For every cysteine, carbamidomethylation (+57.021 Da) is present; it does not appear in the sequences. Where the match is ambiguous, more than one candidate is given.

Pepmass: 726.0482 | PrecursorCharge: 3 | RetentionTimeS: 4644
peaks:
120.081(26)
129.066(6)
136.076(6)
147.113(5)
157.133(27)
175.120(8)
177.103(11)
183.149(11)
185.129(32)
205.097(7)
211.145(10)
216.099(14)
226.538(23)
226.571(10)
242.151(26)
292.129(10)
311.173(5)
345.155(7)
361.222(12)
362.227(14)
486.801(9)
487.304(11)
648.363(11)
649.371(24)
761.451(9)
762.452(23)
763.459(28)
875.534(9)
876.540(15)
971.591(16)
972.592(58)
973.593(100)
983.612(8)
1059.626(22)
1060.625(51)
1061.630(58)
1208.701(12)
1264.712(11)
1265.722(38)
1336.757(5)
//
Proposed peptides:
1. TNYDYTHGQLPALTEVIIK, low, 60%
Assignments:
136.076  imm(Y)
147.113  y1
216.099  b2
983.612  y9

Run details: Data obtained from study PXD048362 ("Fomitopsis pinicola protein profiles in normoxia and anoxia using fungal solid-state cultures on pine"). The specimen is from Fomitopsis pinicola. Enzymatic digestion was performed using trypsin. The mass spectrometer was Orbitrap Exploris 480.